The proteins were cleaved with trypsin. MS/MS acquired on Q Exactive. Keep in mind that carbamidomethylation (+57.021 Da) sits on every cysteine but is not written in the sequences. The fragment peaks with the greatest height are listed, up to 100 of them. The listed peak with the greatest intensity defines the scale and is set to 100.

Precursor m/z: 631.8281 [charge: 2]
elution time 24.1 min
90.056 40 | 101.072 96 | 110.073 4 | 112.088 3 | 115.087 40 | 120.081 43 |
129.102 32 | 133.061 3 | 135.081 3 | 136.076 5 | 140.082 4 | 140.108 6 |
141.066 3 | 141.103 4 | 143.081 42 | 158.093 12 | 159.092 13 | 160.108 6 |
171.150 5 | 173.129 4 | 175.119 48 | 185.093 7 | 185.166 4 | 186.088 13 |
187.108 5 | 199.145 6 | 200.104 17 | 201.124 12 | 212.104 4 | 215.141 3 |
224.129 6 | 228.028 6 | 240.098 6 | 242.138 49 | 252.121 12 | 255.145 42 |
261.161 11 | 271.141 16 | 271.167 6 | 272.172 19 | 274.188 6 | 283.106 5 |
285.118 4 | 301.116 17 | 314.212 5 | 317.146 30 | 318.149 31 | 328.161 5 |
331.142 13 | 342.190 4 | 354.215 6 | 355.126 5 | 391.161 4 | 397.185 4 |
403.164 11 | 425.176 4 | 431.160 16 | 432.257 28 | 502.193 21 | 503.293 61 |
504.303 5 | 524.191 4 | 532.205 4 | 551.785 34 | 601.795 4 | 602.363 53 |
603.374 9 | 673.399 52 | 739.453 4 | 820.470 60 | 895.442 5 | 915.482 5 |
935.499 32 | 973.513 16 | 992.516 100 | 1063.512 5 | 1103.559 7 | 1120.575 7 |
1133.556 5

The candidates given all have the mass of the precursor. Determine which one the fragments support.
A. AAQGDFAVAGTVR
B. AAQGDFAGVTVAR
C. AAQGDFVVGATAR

Answer: A
Series b and y, matched ions: 13 for A, 10 for B and 9 for C.

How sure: 99%
Labelled peaks: y(1) at 175.12; y(2) at 274.19; y(4) at 432.26; y(5) at 503.29; y(6) at 602.36; y(7) at 673.40; y(8) at 820.47; y(9) at 935.50; y(10) at 992.52; y(11) at 1120.58; b(2) at 143.08; b(3) at 271.14; b(4) at 328.16; y(1)-NH3 at 158.09; y(11)-H2O²⁺ at 551.79; b(5)-H2O at 425.18; a(2) at 115.09; internal TV-CO at 173.13; internal QG at 186.09; internal AQ at 200.10; internal TV at 201.12; internal QGD at 301.12; internal GDFA at 391.16; Q immonium at 101.07; R-NH3 immonium at 112.09; F immonium at 120.08